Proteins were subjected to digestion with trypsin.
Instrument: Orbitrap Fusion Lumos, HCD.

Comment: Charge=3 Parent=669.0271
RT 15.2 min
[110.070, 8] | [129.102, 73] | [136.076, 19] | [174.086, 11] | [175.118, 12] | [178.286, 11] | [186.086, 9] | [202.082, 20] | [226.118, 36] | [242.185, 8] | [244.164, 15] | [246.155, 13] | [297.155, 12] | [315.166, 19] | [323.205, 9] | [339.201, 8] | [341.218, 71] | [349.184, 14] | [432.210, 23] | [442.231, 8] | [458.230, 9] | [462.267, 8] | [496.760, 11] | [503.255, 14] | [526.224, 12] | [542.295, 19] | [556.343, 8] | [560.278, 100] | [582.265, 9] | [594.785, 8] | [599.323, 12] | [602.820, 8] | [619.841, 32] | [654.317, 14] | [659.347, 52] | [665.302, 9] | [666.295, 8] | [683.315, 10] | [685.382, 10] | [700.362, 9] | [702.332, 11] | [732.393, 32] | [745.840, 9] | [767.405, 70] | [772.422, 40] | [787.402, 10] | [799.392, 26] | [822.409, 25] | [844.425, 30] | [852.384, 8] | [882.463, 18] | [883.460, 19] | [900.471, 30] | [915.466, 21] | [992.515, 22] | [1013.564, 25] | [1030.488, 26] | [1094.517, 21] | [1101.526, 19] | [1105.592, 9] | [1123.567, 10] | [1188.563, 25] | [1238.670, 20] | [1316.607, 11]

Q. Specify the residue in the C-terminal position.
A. Lysine, i.e. K.

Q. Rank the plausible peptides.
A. LKGQDPGAPQLQSESKPPK - very strong, 99%

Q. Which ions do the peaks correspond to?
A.
m/z 129.10: y1-H2O
m/z 226.12: internal PGA
m/z 242.19: b2
m/z 244.16: y2
m/z 297.16: internal APQ
m/z 323.21: y3-H2O
m/z 339.20: internal PQL
m/z 341.22: y3
m/z 432.21: internal SESK
m/z 442.23: y8-NH3^2
m/z 496.76: b10^2
m/z 542.30: b5
m/z 556.34: y5
m/z 619.84: y11^2
m/z 685.38: y6
m/z 732.39: y14^2
m/z 767.41: b8
m/z 772.42: y7
m/z 882.46: y17^2
m/z 883.46: y8-NH3
m/z 900.47: y8
m/z 992.52: b10
m/z 1013.56: y9
m/z 1105.59: b11
m/z 1238.67: y11

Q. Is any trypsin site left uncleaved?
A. 1 skipped, after K2.

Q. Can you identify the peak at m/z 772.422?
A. m/z 772.422, ion y7, the last 7 residues (SESKPPK), charge 1+.

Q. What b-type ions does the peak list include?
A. b2, b5, b8, b10 and b11.